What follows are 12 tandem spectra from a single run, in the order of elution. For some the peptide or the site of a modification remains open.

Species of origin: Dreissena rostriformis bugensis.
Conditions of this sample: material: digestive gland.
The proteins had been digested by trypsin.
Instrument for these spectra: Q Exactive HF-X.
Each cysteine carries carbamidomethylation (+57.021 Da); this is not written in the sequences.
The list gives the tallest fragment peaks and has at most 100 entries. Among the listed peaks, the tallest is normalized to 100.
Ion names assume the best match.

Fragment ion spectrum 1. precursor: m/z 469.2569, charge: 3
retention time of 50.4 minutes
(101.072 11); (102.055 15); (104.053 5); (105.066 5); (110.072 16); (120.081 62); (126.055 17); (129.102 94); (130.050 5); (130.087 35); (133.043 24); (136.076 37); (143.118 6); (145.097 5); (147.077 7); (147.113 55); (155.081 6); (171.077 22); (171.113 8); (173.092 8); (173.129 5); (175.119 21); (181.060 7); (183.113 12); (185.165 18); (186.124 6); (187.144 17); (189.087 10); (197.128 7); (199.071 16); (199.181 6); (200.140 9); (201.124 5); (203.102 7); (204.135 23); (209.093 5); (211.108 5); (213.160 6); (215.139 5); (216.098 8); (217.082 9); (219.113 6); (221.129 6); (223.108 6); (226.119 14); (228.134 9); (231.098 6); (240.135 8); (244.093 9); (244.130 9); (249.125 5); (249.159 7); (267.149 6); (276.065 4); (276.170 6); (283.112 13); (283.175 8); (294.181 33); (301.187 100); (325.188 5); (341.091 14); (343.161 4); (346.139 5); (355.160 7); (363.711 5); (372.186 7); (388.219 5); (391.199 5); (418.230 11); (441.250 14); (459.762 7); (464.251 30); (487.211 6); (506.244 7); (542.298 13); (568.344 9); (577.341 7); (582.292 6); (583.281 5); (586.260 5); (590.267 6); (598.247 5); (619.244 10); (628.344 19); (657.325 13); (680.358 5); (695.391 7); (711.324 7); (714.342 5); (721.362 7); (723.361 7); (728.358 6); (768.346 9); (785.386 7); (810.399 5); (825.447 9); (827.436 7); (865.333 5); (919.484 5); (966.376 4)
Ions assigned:
* 147.113 = y1 +K
* 204.135 = y2 +G
* 301.187 = y3 +P
* 464.251 = y4 +Y
* 919.484 = y8
* 228.134 = b2 +LN
* 728.358 = b6
* 129.102 = y1-H2O
* 130.087 = y1-NH3
* 186.124 = y2-H2O
* 283.175 = y3-H2O
* 211.108 = b2-NH3
* 582.292 = b5-H2O
* 810.399 = b7-NH3
* 200.140 = a2
* 343.161 = DQV internal
* 372.186 = NEK internal
* 487.211 = NEKD internal
* 101.072 = Q immonium
* 102.055 = E immonium
* 136.076 = Y immonium
Shortlist:
1. LNEKDQVIYPGK via the M+2 peak | 99%
Explained intensity: 39%; Cleavages seen: 7 of 11; Protein: Alanine--glyoxylate aminotransferase (DPMN_090540, A0A9D4KY91); Position in protein: 356-367

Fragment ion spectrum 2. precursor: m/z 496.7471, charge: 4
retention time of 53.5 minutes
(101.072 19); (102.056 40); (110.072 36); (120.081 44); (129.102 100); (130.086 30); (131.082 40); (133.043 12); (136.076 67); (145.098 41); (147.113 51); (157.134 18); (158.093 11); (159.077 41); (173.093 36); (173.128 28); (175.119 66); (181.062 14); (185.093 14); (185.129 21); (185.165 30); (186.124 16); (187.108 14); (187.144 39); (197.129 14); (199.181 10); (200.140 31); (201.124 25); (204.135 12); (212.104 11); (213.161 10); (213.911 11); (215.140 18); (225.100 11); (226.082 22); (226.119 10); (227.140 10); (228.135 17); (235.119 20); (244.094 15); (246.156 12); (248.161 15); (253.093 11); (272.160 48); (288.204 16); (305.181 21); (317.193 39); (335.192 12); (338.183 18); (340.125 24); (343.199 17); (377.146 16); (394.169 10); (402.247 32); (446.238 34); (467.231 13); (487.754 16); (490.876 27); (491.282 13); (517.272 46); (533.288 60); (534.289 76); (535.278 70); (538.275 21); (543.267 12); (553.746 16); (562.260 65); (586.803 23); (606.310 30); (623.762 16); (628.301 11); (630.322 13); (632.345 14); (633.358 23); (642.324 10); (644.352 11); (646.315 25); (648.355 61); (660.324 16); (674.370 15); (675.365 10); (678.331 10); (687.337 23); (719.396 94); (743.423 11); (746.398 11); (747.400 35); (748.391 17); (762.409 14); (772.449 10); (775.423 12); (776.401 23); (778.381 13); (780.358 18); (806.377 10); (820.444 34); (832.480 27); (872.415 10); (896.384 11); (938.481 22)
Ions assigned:
* 175.119 = y1 +R
* 246.156 = y2 +A
* 317.193 = y3 +A
* 446.238 = y4 +E
* 517.272 = y5 +A
* 646.315 = y6 +E
* 228.135 = b2 +NL
* 562.260 = b10++
* 158.093 = y1-NH3
* 628.301 = y6-H2O
* 467.231 = b8-H2O++
* 553.746 = b10-NH3++
* 660.324 = b12-H2O++
* 200.140 = a2
* 102.056 = E immonium
* 110.072 = H immonium
Shortlist:
1. NLSHEVRDGDLTEAEAAR via the M+1 peak | 90%
Explained intensity: 19%; Cleavages seen: 8 of 17; Protein: Calx-beta domain-containing protein (DPMN_024683, A0A9D4RB55); Position in protein: 265-282

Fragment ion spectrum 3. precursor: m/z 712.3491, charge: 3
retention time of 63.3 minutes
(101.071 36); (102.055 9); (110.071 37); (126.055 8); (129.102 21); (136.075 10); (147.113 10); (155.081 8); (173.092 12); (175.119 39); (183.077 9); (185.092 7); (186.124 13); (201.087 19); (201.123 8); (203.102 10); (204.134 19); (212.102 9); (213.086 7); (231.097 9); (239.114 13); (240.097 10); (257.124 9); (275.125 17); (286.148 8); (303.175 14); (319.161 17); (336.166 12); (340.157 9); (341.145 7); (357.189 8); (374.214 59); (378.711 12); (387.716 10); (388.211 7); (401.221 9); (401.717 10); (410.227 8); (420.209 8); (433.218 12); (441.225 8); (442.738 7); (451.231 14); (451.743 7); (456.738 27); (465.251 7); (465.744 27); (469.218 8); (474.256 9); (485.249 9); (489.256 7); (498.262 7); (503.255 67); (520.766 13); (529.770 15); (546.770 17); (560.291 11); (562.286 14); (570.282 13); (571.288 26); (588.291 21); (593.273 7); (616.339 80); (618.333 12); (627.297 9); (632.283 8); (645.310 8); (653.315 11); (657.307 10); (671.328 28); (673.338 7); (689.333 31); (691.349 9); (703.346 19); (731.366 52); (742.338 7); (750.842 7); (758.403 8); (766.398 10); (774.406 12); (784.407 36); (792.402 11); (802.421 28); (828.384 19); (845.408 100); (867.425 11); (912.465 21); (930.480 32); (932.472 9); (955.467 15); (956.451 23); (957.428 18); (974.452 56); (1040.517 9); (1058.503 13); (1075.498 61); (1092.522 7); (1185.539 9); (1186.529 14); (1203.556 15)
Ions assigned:
* 175.119 = y1 +R
* 303.175 = y2 +Q
* 374.214 = y3 +A
* 503.255 = y4 +E
* 616.339 = y5 +L
* 731.366 = y6 +D
* 845.408 = y7 +N
* 974.452 = y8 +E
* 1075.498 = y9 +T
* 1203.556 = y10 +Q
* 201.087 = b2 +EA
* 451.231 = b4 +IH
* 588.291 = b5 +H
* 689.333 = b6 +T
* 802.421 = b7 +L
* 401.717 = b7++
* 930.480 = b8 +Q
* 465.744 = b8++
* 529.770 = b9++ +Q
* 286.148 = y2-NH3
* 357.189 = y3-NH3
* 485.249 = y4-H2O
* 828.384 = y7-NH3
* 956.451 = y8-H2O
* 957.428 = y8-NH3
* 1185.539 = y10-H2O
* 1186.529 = y10-NH3
* 593.273 = y10-H2O++
* 657.307 = y11-H2O++
* 183.077 = b2-H2O
* 433.218 = b4-H2O
* 570.282 = b5-H2O
* 671.328 = b6-H2O
* 336.166 = b6-H2O++
* 784.407 = b7-H2O
* 912.465 = b8-H2O
* 456.738 = b8-H2O++
* 1040.517 = b9-H2O
* 520.766 = b9-H2O++
* 571.288 = b10-H2O++
* 750.842 = b13-NH3++
* 102.055 = a1
* 173.092 = a2
* 560.291 = a5
* 203.102 = TE-CO internal
* 213.086 = TE-H2O internal
* 231.097 = TE internal
* 239.114 = HT internal
* 257.124 = QQ internal
* 275.125 = HH internal
* 388.211 = IHH internal
* 489.256 = IHHT internal
* 101.071 = Q immonium
* 110.071 = H immonium
Shortlist:
1. EAIHHTLQQTENDLEAQR via the M+2 peak | 99%
Explained intensity: 73%; Cleavages seen: 15 of 17; Protein: Tektin (DPMN_082894, A0A9D3Y8C2); Position in protein: 240-257

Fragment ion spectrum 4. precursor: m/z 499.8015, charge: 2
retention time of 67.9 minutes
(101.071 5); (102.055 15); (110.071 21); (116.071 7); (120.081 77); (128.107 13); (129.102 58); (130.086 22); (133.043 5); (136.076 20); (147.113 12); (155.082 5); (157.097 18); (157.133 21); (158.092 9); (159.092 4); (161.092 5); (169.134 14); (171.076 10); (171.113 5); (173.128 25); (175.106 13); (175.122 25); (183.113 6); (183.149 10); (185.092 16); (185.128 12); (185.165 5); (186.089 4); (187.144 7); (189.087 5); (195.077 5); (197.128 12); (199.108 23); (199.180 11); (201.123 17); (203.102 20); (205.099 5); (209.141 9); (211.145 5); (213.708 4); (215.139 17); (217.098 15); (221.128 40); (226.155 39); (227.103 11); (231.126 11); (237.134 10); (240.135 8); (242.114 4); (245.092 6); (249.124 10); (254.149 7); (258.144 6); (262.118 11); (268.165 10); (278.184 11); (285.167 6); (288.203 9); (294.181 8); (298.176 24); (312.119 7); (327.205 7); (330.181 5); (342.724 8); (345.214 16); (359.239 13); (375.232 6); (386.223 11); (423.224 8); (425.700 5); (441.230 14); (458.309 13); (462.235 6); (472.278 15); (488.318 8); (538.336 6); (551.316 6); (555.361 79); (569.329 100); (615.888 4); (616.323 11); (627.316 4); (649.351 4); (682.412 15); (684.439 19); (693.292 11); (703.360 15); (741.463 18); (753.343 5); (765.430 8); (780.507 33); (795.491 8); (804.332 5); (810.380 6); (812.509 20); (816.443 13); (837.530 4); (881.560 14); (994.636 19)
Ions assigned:
* 147.113 = y1 +K
* 472.278 = y4 +PVE
* 569.329 = y5 +P
* 285.167 = y5++
* 682.412 = y6 +L
* 795.491 = y7 +I
* 203.102 = b2 +TT
* 129.102 = y1-H2O
* 130.086 = y1-NH3
* 258.144 = y2-H2O
* 551.316 = y5-H2O
* 185.092 = b2-H2O
* 298.176 = b3-H2O
* 175.106 = a2
* 102.055 = E immonium
Shortlist:
1. TTILPPVEK via the M+1 peak | 99%
Explained intensity: 24%; Cleavages seen: 5 of 8

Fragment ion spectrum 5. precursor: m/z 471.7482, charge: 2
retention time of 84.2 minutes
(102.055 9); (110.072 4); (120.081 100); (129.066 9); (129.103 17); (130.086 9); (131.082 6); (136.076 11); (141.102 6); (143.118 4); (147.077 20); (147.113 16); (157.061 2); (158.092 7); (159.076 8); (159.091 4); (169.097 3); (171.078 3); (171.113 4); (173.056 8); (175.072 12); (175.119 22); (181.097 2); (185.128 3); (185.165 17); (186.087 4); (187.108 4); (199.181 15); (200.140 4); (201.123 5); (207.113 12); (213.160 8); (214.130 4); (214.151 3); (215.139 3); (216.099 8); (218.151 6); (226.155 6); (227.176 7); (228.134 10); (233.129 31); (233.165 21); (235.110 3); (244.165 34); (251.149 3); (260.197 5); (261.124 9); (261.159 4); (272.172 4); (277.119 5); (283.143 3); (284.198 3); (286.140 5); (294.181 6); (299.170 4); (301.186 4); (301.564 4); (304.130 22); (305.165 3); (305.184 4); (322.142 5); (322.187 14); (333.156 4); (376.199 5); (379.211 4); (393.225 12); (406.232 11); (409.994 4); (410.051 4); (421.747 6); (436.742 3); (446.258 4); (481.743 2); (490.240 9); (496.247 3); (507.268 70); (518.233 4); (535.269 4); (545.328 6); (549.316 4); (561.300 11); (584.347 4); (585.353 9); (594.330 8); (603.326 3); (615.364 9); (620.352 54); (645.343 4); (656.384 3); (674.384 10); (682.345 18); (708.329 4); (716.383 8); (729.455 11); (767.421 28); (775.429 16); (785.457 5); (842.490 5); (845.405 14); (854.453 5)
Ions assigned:
* 175.119 = y1 +R
* 322.187 = y2 +F
* 393.225 = y3 +A
* 507.268 = y4 +N
* 620.352 = y5 +I
* 767.421 = y6 +F
* 854.453 = y7 +S
* 175.072 = b2 +SS
* 322.142 = b3 +F
* 158.092 = y1-NH3
* 305.165 = y2-NH3
* 376.199 = y3-NH3
* 490.240 = y4-NH3
* 603.326 = y5-NH3
* 157.061 = b2-H2O
* 304.130 = b3-H2O
* 147.077 = a2
* 299.170 = INA internal
* 333.156 = NAF internal
* 120.081 = F immonium
Shortlist:
1. SSFINAFR via the M+1 peak | 99%
Explained intensity: 41%; Cleavages seen: 7 of 7

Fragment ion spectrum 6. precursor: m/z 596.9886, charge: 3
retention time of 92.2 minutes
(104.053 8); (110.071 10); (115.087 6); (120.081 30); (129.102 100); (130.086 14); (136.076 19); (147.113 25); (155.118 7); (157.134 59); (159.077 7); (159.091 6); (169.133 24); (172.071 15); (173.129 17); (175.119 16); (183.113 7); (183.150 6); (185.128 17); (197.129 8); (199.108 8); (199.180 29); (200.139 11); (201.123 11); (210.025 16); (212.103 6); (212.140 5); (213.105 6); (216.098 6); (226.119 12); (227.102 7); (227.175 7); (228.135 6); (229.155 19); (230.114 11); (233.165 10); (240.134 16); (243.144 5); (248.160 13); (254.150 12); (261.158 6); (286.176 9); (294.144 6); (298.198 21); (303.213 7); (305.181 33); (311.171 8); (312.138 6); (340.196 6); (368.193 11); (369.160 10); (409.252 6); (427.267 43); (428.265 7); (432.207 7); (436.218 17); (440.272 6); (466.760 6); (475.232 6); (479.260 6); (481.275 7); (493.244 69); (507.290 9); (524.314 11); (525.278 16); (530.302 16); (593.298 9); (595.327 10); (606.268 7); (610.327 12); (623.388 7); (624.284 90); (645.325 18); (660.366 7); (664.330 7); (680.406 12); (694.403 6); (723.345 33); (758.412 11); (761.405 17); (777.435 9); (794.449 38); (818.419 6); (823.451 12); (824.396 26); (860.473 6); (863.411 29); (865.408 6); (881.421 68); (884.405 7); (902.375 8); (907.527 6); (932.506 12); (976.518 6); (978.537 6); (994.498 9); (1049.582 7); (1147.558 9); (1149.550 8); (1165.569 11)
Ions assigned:
* 147.113 = y1 +K
* 248.160 = y2 +T
* 305.181 = y3 +G
* 436.218 = y4 +M
* 493.244 = y5 +G
* 624.284 = y6 +M
* 723.345 = y7 +V
* 824.396 = y8 +T
* 881.421 = y9 +G
* 994.498 = y10 +L
* 1165.569 = y12 +GN
* 185.128 = b2 +AL
* 427.267 = b4 +KN
* 524.314 = b5 +P
* 623.388 = b6 +V
* 680.406 = b7 +G
* 794.449 = b8 +N
* 907.527 = b9 +L
* 129.102 = y1-H2O
* 130.086 = y1-NH3
* 475.232 = y5-H2O
* 606.268 = y6-H2O
* 863.411 = y9-H2O
* 432.207 = y9-H2O++
* 1147.558 = y12-H2O
* 409.252 = b4-H2O
* 507.290 = b5-NH3
* 254.150 = b5-NH3++
* 157.134 = a2
* 159.077 = GT internal
* 169.133 = PV-CO internal
* 172.071 = GN internal
* 173.129 = TV-CO internal
* 183.113 = TV-H2O internal
* 197.129 = PV internal
* 200.139 = NL-CO internal
* 201.123 = TV internal
* 212.103 = NP internal
* 228.135 = NL internal
* 243.144 = KN internal
* 311.171 = NPV internal
* 340.196 = KNP internal
* 368.193 = NPVG internal
* 481.275 = PVGNL internal
* 104.053 = M immonium
Shortlist:
1. ALKNPVGNLGTVMGMGTK via the M+1 peak | 99%
Explained intensity: 63%; Cleavages seen: 15 of 17; Protein: Very long-chain specific acyl-CoA dehydrogenase, mitochondrial (DPMN_134147, A0A9D4FVQ1); Position in protein: 169-186

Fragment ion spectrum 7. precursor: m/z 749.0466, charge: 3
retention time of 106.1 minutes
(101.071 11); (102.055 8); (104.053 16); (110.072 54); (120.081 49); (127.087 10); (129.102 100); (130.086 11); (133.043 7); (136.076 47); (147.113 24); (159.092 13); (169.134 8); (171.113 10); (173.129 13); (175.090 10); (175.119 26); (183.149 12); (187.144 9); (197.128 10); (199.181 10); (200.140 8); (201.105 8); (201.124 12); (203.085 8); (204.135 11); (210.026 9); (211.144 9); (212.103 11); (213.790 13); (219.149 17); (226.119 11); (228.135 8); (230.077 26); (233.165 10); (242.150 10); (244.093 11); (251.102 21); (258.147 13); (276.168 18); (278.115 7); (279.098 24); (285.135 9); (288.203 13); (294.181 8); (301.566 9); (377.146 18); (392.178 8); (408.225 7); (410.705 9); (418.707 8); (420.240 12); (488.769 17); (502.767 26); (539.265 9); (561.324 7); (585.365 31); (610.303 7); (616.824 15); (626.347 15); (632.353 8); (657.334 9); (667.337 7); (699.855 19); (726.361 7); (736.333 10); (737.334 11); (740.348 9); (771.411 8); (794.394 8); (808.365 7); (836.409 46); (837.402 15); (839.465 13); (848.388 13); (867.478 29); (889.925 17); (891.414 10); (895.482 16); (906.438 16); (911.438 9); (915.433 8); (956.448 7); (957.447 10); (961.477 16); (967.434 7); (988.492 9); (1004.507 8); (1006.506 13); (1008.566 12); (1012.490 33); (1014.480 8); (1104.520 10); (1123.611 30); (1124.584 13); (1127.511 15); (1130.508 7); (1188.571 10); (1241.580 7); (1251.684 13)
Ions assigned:
* 147.113 = y1 +K
* 294.181 = y2 +F
* 408.225 = y4 +GG
* 539.265 = y5 +M
* 610.303 = y6 +A
* 915.433 = y9 +SFA
* 1012.490 = y10 +P
* 1127.511 = y11 +D
* 794.394 = y15++
* 657.334 = b6
* 867.478 = b8 +PL
* 502.767 = b9++ +H
* 616.824 = b11++ +ID
* 129.102 = y1-H2O
* 130.086 = y1-NH3
* 276.168 = y2-H2O
* 1006.506 = y19-H2O++
* 197.128 = b2-H2O
* 699.855 = b13-H2O++
* 187.144 = a2
* 104.053 = M immonium
* 110.072 = H immonium
* 120.081 = F immonium
Shortlist:
1. LTGDRNPLHIDPSFAAMGGFK via the M+1 peak | 99%
Explained intensity: 34%; Cleavages seen: 11 of 20; Protein: Peroxisomal multifunctional enzyme type 2 (DPMN_113046, A0A9D4KHP8); Position in protein: 518-538

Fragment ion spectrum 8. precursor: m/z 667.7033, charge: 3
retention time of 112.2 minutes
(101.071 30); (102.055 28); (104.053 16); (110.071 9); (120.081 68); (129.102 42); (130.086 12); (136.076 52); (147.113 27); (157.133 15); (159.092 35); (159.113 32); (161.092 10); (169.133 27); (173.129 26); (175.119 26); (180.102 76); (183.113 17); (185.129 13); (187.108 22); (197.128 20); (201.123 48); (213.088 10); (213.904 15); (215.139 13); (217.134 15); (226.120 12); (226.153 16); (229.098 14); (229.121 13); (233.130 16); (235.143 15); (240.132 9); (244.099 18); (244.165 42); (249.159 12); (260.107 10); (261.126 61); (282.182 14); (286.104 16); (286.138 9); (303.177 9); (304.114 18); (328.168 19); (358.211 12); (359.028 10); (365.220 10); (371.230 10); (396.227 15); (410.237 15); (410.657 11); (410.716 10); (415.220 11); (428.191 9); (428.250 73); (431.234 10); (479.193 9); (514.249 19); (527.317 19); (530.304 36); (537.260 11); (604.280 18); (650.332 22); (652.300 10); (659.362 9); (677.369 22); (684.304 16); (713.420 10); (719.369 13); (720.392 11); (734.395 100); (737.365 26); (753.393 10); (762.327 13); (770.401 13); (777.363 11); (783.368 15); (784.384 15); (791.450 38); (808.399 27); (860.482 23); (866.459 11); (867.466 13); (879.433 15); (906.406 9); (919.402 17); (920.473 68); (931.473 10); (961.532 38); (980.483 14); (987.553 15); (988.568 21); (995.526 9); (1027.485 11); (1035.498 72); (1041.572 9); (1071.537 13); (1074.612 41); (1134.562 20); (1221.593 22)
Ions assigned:
* 147.113 = y1 +K
* 365.220 = y3 +FA
* 183.113 = y3++
* 282.182 = y5++ +VV
* 791.450 = y7 +PM
* 396.227 = y7++
* 371.230 = b3 +EKL
* 770.401 = b7
* 129.102 = y1-H2O
* 130.086 = y1-NH3
* 201.123 = y2-NH3
* 677.369 = y6-NH3
* 240.132 = b2-H2O
* 866.459 = b8-NH3
* 102.055 = a1
* 101.071 = Q immonium
* 104.053 = M immonium
* 120.081 = F immonium
* 867.466 = b8-NH3 isotope
Shortlist:
1. EKLAEAQIEPVPMVVFAK via the M+2 peak | 50%

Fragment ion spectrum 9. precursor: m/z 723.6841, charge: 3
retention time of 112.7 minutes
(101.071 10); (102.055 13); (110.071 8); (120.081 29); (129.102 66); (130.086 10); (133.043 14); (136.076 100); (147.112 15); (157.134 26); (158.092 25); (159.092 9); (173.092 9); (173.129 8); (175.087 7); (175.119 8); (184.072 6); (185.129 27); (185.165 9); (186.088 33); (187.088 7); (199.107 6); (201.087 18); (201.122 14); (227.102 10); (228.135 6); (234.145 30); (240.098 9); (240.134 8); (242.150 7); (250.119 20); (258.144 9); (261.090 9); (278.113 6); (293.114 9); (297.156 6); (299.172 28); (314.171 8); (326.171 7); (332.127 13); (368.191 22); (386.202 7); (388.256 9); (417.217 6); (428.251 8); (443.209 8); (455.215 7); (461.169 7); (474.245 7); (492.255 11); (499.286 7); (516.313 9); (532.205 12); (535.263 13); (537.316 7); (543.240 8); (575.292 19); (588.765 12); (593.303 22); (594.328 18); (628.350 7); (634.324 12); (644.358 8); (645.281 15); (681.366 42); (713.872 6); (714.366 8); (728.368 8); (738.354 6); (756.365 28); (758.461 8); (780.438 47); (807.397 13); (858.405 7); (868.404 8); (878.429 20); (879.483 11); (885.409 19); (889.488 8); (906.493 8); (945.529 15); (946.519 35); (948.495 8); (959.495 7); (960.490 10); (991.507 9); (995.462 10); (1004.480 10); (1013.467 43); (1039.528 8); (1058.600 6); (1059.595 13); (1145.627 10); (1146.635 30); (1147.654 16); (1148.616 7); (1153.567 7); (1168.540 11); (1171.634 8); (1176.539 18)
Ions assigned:
* 234.145 = y2 +KS
* 807.397 = y7
* 878.429 = y8 +A
* 991.507 = y9 +L
* 492.255 = b5
* 593.303 = b6 +T
* 297.156 = b6++
* 756.365 = b7 +Y
* 885.409 = b8 +E
* 443.209 = b8++
* 1013.467 = b9 +Q
* 1176.539 = b10 +Y
* 588.765 = b10++
* 201.122 = y4-NH3++
* 474.245 = b5-H2O
* 575.292 = b6-H2O
* 738.354 = b7-H2O
* 995.462 = b9-H2O
* 728.368 = a7
* 314.171 = LAE internal
* 332.127 = AEM internal
* 461.169 = AEME internal
* 101.071 = Q immonium
* 102.055 = E immonium
* 110.071 = H immonium
* 136.076 = Y immonium
Shortlist:
1. HGPSITYEQYLAEMEAIKS via the M+2 peak | 99%
Explained intensity: 32%; Cleavages seen: 9 of 18; Protein: Zinc finger CHCC-type domain-containing protein (DPMN_035591, A0A9D4M7U7); Position in protein: 128-146

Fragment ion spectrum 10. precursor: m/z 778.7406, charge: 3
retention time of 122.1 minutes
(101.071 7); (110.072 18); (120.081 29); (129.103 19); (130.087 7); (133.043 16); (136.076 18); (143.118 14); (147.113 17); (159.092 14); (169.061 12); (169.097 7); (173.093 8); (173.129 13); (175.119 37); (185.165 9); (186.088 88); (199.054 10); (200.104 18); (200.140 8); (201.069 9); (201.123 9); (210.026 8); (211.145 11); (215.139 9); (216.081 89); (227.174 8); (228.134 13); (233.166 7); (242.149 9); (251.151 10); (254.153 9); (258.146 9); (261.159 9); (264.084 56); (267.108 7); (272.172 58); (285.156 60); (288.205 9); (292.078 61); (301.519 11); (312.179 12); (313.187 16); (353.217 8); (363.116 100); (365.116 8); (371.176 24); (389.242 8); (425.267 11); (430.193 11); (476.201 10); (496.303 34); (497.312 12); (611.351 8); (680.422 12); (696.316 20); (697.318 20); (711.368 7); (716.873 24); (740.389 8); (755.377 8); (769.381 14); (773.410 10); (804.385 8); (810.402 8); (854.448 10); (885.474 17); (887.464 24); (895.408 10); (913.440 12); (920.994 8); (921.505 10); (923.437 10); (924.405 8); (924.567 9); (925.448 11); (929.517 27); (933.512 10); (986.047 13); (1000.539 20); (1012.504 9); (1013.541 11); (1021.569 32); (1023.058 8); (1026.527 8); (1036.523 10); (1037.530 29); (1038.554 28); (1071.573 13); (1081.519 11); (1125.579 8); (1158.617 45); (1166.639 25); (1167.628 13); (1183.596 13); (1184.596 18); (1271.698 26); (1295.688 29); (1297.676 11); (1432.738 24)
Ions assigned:
* 175.119 = y1 +R
* 312.179 = y2 +H
* 425.267 = y3 +I
* 496.303 = y4 +A
* 680.422 = y6 +AI
* 389.242 = y7++ +P
* 1166.639 = y10 +QNF
* 1295.688 = y11 +E
* 1432.738 = y12 +H
* 716.873 = y12++
* 773.410 = y13++ +L
* 929.517 = y16++ +AQL
* 986.047 = y17++ +L
* 1021.569 = y18++ +A
* 292.078 = b2 +CM
* 363.116 = b3 +A
* 476.201 = b4 +L
* 885.474 = y15-NH3++
* 920.994 = y16-NH3++
* 133.043 = a1
* 264.084 = a2
* 313.187 = LAQ internal
* 353.217 = PAIA internal
* 101.071 = Q immonium
* 110.072 = H immonium
* 120.081 = F immonium
Shortlist:
1. CMALAQLLHEQNFPAIAIHR via the M+1 peak | 99%
Explained intensity: 36%; Cleavages seen: 13 of 19; Protein: RNA helicase (DPMN_152144, A0A9D4J747); Position in protein: 347-366

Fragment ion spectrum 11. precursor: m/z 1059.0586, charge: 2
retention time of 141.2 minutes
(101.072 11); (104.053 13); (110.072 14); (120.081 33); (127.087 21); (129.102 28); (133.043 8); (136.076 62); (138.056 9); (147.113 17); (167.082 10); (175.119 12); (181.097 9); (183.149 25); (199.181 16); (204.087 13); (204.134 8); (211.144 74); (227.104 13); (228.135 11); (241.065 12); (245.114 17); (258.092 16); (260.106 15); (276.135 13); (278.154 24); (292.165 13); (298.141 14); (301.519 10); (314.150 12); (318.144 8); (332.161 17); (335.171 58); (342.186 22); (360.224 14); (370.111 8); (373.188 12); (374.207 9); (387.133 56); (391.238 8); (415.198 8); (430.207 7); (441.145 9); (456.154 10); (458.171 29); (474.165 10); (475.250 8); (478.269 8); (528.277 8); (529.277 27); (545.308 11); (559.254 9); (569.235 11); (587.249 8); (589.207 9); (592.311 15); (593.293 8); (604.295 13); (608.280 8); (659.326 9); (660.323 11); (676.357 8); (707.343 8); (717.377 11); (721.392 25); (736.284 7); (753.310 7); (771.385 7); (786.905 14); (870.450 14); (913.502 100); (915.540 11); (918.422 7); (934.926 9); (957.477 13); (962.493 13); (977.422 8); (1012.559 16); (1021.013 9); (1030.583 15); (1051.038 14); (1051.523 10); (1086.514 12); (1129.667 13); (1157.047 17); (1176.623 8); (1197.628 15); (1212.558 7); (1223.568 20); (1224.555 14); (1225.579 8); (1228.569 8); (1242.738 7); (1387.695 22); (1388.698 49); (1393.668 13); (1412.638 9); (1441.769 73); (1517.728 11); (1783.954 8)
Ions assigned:
* 147.113 = y1 +K
* 360.224 = y4 +GGV
* 475.250 = y5 +D
* 604.295 = y6 +E
* 717.377 = y7 +I
* 913.502 = y9 +PV
* 1012.559 = y10 +V
* 1441.769 = y14
* 721.392 = y14++
* 786.905 = y15++ +M
* 335.171 = b2 +(carb)-YK
* 545.308 = b4 +PL
* 676.357 = b5 +M
* 129.102 = y1-H2O
* 318.144 = b2-NH3
* 415.198 = b3-NH3
* 528.277 = b4-NH3
* 659.326 = b5-NH3
* 870.450 = b15-H2O++
* 342.186 = PLM internal
* 430.207 = PFGQ internal
* 529.277 = PFGQV internal
* 101.072 = Q immonium
* 104.053 = M immonium
* 120.081 = F immonium
* 136.076 = Y immonium
Shortlist:
1. (carb)-YKPLMPFGQVPVIEDGGVK | 75%
2. YK(carb)PLMPFGQVPVIEDGGVK | 10%
The site of the modification is ambiguous.

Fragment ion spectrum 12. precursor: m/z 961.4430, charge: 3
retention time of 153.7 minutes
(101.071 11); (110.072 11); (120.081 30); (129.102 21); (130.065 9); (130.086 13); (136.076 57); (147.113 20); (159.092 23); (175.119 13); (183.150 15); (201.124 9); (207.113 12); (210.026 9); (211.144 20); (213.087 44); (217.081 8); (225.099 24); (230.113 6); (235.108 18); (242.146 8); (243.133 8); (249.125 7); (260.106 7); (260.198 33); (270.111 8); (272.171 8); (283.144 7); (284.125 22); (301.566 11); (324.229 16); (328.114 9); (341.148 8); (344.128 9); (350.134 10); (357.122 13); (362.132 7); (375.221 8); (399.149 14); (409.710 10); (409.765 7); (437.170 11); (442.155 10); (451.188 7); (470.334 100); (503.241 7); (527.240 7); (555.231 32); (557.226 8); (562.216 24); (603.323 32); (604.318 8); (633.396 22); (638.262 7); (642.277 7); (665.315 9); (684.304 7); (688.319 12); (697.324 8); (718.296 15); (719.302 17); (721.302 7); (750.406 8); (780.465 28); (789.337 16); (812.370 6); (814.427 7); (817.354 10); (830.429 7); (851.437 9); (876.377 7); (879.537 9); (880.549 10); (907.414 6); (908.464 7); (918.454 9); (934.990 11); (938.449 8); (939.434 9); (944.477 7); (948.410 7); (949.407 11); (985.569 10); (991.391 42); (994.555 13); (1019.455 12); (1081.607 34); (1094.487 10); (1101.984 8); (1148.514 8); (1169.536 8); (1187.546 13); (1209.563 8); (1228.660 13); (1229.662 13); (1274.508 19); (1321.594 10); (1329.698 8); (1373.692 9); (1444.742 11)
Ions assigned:
* 147.113 = y1 +K
* 260.198 = y2 +L
* 470.334 = y4 +PI
* 633.396 = y5 +Y
* 780.465 = y6 +F
* 879.537 = y7 +V
* 994.555 = y8 +D
* 1081.607 = y9 +S
* 1228.660 = y10 +F
* 1329.698 = y11 +T
* 1444.742 = y12 +D
* 225.099 = b2 +SH
* 442.155 = b4 +CG
* 555.231 = b5 +I
* 718.296 = b6 +Y
* 789.337 = b7 +A
* 876.377 = b8 +S
* 991.391 = b9 +D
* 1274.508 = b12 +PDA
* 719.302 = b13++ +Y
* 129.102 = y1-H2O
* 130.086 = y1-NH3
* 527.240 = a5
* 183.150 = PI-CO internal
* 207.113 = YA-CO internal
* 211.144 = PI internal
* 213.087 = DP internal
* 217.081 = DT internal
* 235.108 = YA internal
* 249.125 = TF internal
* 284.125 = PDA internal
* 324.229 = PIL internal
* 328.114 = DPD internal
* 350.134 = DAY internal
* 399.149 = DPDA internal
* 437.170 = YASD internal
* 562.216 = PDAYD internal
* 110.072 = H immonium
* 120.081 = F immonium
* 136.076 = Y immonium
* 1229.662 = y10 isotope
Shortlist:
1. SHCGIYASDPDAYDTFSDVFYPILK via the M+1 peak | 99%
Explained intensity: 61%; Cleavages seen: 19 of 24; Protein: Arginine kinase (DPMN_052597, A0A9D4CLS7); Position in protein: 58-82